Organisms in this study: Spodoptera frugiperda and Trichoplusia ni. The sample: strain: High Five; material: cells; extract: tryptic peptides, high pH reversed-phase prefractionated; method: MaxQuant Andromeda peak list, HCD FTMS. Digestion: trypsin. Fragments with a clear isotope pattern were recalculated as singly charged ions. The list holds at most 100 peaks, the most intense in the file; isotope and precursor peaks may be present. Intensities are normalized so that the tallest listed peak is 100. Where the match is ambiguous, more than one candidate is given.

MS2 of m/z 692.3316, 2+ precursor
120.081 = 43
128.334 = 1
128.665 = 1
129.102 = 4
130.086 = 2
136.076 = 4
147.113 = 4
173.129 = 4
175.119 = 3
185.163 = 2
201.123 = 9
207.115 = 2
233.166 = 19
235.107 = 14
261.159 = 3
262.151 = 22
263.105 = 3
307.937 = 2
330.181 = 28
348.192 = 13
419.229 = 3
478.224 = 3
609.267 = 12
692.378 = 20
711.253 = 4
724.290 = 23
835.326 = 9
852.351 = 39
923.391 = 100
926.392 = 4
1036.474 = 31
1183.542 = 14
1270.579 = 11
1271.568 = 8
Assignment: ISFIAQDMTDSR
ID confidence: 99%
Mods: none; Theoretical neutral mass: 1382.6500 Da; Matched intensity: 87%; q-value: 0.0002; Measured neutral mass: 1382.649 Da; Order not shown by the fragments: T9-D10
Fragment annotation: {"120.081": "immonium F", "173.129": "a2", "175.119": "y1", "201.123": "b2", "207.115": "int. SF-CO", "233.166": "int. FI-CO", "235.107": "int. SF", "261.159": "int. FI", "262.151": "y2", "330.181": "b3-H2O", "348.192": "b3", "419.229": "int. SFIA", "478.224": "y4", "609.267": "y5", "724.290": "y6", "835.326": "y7-NH3", "852.351": "y7", "923.391": "y8", "1036.474": "y9", "1183.542": "y10", "1270.579": "y11"}